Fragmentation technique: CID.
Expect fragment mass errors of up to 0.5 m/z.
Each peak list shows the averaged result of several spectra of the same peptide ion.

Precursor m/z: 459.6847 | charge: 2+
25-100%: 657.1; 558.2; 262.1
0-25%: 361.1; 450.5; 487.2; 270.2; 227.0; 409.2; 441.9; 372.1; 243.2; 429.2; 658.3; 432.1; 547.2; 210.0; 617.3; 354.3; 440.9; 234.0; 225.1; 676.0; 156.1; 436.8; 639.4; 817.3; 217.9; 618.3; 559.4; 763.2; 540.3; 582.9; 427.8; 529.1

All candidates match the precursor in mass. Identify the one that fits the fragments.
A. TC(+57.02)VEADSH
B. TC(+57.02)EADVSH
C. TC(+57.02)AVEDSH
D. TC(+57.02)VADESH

Candidate D. Matched ions (b and y): 11 for A, 8 for B, 10 for C and 14 for D.

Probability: 99%
Ion assignments: 156.1: y1, 225.1: y2-H2O, 234.0: a2, 243.2: y2, 262.1: b2, 361.1: b3, 372.1: y3, 409.2: y7^2, 432.1: b4, 450.5: precursor-H2O^2, 487.2: y4, 547.2: b5, 558.2: y5, 657.1: y6